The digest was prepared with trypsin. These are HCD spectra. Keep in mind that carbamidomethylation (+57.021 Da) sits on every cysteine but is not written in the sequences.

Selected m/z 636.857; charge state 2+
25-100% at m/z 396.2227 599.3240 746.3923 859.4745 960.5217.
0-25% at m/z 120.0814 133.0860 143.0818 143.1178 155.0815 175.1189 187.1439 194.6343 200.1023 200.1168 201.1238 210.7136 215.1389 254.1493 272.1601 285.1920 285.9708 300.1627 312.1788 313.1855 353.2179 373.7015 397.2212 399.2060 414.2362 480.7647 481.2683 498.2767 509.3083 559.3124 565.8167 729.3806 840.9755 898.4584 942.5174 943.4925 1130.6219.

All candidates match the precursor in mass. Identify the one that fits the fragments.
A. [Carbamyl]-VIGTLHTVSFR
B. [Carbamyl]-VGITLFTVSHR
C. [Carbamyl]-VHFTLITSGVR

Result: B, [Carbamyl]-VGITLFTVSHR.

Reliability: very strong
Ion assignments: 120.0814 imm. F, 143.0818 b1, 175.1189 y1, 187.1439 internal IT-CO, 200.1023 b2, 201.1238 internal TV, 215.1389 internal IT, 254.1493 internal GIT-H2O, 272.1601 internal GIT, 285.1920 a3, 300.1627 y5(2+), 312.1788 y2, 313.1855 b3, 373.7015 y6(2+), 396.2227 b4-H2O, 399.2060 y3, 414.2362 b4, 480.7647 y8(2+), 481.2683 y8(2+) isotope, 498.2767 y4, 509.3083 b5-H2O, 565.8167 y10(2+), 599.3240 y5, 746.3923 y6, 859.4745 y7, 942.5174 y8-H2O, 943.4925 y8-NH3, 960.5217 y8, 1130.6219 y10